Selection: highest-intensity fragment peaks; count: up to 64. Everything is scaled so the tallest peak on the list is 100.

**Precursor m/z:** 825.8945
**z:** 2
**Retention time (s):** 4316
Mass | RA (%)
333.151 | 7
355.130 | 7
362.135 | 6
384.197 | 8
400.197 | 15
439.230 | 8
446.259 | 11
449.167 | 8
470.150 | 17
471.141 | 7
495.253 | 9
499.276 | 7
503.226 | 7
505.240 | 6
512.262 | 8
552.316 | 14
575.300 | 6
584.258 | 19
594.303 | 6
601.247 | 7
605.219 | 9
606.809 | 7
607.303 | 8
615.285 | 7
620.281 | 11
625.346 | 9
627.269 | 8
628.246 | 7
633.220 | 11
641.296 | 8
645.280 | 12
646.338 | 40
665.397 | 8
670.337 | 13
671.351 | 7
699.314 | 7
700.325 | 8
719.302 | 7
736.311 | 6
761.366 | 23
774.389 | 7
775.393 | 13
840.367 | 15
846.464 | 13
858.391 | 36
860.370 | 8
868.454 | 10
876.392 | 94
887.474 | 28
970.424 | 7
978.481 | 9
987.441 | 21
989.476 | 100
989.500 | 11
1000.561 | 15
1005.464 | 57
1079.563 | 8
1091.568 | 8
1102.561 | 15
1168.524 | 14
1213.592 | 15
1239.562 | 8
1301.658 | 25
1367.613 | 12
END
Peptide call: ENEDYILQFVHPF
Estimated probability: 99%
Formula: C78H107N17O23
Calculated mass: 1649.7726 Da
Precursor mass error: +1.1 ppm
Share of listed intensity explained: 29%
Bond coverage: 7 of 12
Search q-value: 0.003
Precursor neutral mass: 1649.774 Da
Peak labels:
b8 1005.46
y5 646.34
y7 887.47
y12++ 761.37
b8-H2O 987.44
b4-H2O 470.15
y8 1000.56
y3 400.20
b5-H2O 633.22
b7-NH3 860.37
internal QFVH 512.26
b4-NH3 471.14
y6 774.39
y4 499.28
b3-H2O 355.13

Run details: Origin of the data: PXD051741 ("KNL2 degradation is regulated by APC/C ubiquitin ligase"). Organism of origin: Arabidopsis thaliana. Conditions of this sample: extract: IgG bead affinity purification, in-gel tryptic digest. Peptides were produced with trypsin as the protease. MS/MS acquired on maXis.